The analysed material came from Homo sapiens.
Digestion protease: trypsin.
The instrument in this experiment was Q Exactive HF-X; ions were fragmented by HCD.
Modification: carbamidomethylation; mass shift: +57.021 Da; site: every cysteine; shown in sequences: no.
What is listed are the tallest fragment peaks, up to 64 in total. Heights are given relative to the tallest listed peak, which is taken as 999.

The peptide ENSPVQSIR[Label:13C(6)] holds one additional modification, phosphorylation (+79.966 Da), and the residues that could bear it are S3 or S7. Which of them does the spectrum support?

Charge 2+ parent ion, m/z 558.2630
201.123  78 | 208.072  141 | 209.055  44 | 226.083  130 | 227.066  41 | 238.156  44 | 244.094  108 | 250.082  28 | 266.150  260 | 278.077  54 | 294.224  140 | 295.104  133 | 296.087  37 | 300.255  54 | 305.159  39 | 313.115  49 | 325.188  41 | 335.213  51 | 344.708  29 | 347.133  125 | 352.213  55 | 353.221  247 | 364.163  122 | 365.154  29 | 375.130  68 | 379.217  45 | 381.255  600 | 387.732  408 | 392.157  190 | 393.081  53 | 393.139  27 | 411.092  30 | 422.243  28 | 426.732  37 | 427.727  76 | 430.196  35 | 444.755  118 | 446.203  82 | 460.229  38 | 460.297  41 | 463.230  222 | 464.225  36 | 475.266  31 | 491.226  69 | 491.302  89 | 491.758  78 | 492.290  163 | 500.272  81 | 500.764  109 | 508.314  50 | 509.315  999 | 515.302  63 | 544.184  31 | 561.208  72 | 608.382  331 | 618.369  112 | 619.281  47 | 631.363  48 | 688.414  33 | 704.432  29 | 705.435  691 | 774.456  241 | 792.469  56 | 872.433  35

Checked against y(3) at 381.255, y(4) at 509.315 and y(6) at 705.435: S3 fits, no fit for S7. The modified residue is S3: ENS[Phospho]PVQSIR[Label:13C(6)].

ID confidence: firm, 99%
Explained peaks:
y(4) 509.315
y(6) 705.435
y(3) 381.255
y(7)-H3PO4^2+ 387.732
y(5) 608.382
y(6)^2+ 353.221
y(7)-H3PO4 774.456
y(4)-NH3 492.290
y(2) 294.224
b(2)-H2O 226.083
y(8)-H3PO4^2+ 444.755
b(2) 244.094
y(4)-H2O 491.302
internal SI 201.123
b(3)-H2O 393.081
b(3)-H3PO4 313.115
internal PVQ 325.188
b(2)-NH3 227.066
y(7) 872.433
y(6)-NH3 688.414
b(3) 411.092
y(6)-NH3^2+ 344.708